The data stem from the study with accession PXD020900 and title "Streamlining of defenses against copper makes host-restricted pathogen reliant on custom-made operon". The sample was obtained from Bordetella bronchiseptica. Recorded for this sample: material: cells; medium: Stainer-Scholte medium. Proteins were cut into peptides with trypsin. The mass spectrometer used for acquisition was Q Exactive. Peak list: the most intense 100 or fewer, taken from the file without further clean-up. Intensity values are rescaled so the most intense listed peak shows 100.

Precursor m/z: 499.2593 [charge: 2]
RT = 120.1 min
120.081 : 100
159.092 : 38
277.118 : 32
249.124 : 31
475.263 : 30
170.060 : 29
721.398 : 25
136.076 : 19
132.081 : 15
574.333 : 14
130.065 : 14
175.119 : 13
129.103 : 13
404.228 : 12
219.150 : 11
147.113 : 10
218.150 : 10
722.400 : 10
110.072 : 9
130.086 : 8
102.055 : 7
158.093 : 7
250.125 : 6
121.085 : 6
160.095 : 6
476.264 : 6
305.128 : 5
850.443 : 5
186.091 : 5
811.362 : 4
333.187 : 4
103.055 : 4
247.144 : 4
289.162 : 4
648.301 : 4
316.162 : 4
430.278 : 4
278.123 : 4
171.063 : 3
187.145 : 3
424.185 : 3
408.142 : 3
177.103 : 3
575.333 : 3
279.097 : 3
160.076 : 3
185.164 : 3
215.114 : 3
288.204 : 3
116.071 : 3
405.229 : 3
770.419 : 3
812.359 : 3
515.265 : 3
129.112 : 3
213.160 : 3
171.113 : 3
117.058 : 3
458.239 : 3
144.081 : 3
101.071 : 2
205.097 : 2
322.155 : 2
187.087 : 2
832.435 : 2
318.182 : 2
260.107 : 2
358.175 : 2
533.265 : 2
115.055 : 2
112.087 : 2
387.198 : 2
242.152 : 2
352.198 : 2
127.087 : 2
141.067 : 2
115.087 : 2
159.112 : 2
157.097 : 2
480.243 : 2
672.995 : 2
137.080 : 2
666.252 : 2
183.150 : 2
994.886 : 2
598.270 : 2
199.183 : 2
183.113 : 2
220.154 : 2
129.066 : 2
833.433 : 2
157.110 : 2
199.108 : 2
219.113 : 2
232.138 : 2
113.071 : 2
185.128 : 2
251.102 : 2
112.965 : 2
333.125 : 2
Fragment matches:
175.12  y1 +R
232.14  y2 +G
333.19  y3 +T
404.23  y4 +A
475.26  y5 +A
574.33  y6 +V
721.40  y7 +F
850.44  y8 +E
277.12  b2 +FE
424.19  b3 +F
157.11  y1-H2O
158.09  y1-NH3
215.11  y2-NH3
316.16  y3-NH3
387.20  y4-NH3
458.24  y5-NH3
352.20  y7-H2O^2+
832.44  y8-H2O
249.12  a2
171.11  VA internal
219.15  FV-CO internal
242.15  VAA internal
247.14  FV internal
318.18  FVA internal
102.06  Imm-E
112.09  Imm-R-NH3
120.08  Imm-F
121.09  Imm-F iso1
220.15  FV-CO internal iso1
250.13  a2 iso1
278.12  b2 iso1
405.23  y4 iso1
476.26  y5 iso1
575.33  y6 iso1
722.40  y7 iso1
833.43  y8-H2O iso1
First choice: FEFVAATGR
Confidence in the match: 0.99
Close rivals: none
PTMs: none; Elemental formula: C46H68N12O13; Calculated monoisotopic mass: 996.5029 Da; Precursor mass error: +1.2 ppm; Share of listed intensity explained: 55%; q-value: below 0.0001; Species: Bordetella bronchiseptica